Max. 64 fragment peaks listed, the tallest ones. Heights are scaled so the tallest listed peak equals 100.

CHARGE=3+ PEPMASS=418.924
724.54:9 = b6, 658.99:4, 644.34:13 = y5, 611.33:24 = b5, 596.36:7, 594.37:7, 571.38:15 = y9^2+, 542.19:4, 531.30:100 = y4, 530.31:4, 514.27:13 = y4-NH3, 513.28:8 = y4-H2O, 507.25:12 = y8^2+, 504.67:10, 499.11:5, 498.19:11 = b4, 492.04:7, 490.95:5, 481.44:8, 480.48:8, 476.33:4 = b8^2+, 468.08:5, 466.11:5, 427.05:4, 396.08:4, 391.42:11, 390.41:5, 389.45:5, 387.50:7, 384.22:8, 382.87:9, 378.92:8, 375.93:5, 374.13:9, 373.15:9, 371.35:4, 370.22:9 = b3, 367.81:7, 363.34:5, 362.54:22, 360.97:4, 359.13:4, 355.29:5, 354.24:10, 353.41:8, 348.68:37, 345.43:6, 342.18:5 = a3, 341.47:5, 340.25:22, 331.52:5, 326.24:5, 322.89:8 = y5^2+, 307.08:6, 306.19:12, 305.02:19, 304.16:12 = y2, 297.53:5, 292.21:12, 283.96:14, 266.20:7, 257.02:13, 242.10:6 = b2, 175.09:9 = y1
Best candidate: LKQQLIQVER (confidence 0.99)
Elemental formula: C55H99N17O16 | Calculated monoisotopic mass: 1253.7456 Da | Share of listed intensity explained: 39% | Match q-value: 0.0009 | Measured neutral mass: 1253.750 Da | Residues whose order the peaks leave open: Q7-V8

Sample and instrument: Organisms in this study: Mus musculus and Rattus norvegicus. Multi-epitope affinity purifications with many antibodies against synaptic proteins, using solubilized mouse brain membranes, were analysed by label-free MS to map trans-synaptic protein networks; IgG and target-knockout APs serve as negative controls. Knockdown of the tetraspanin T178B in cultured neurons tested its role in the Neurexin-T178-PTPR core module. The proteins were cleaved with trypsin. Fragmentation mode: CID. MS2 resolution: low (0.5 m/z tolerance).